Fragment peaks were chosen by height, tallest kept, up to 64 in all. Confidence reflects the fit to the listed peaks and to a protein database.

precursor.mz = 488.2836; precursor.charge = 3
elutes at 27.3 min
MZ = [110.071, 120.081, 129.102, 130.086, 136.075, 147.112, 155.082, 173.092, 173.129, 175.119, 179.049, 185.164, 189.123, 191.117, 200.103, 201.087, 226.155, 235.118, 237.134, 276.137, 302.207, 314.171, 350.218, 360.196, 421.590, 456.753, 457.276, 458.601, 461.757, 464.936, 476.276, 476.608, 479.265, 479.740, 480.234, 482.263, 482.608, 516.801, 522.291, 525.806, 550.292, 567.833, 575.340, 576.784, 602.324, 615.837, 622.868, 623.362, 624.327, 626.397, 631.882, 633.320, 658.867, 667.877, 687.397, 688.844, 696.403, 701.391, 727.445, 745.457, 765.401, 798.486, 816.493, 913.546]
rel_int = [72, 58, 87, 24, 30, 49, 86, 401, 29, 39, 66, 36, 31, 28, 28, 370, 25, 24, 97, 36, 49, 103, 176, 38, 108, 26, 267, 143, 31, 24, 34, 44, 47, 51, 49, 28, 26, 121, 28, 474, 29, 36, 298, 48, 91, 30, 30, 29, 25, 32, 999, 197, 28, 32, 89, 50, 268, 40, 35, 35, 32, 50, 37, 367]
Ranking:
  AELVHPALERSLK - 0.99
Modifications: none
Formula: C65H111N19O19
Mass error: -1.0 ppm
Peak identities: 110.071 [Imm-H], 129.102 [y1-H2O], 130.086 [y1-NH3], 147.112 [y1], 173.092 [a2], 201.087 [b2], 235.118 [int HP], 237.134 [int VH], 314.171 [b3], 350.218 [int LVH], 421.590 [y11(3+)], 457.276 [y8(2+)], 482.608 [parent-NH3(3+)], 516.801 [y9-H2O(2+)], 525.806 [y9(2+)], 550.292 [b5], 575.340 [y10(2+)], 602.324 [b11(2+)], 631.882 [y11(2+)], 658.867 [b12(2+)], 687.397 [y12-H2O(2+)], 696.403 [y12(2+)], 727.445 [y6-H2O], 745.457 [y6], 798.486 [y7-H2O], 816.493 [y7], 913.546 [y8]

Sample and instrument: Conditions of this sample: run type: standard. Fragmentation: HCD. The sample consists of synthetic peptides.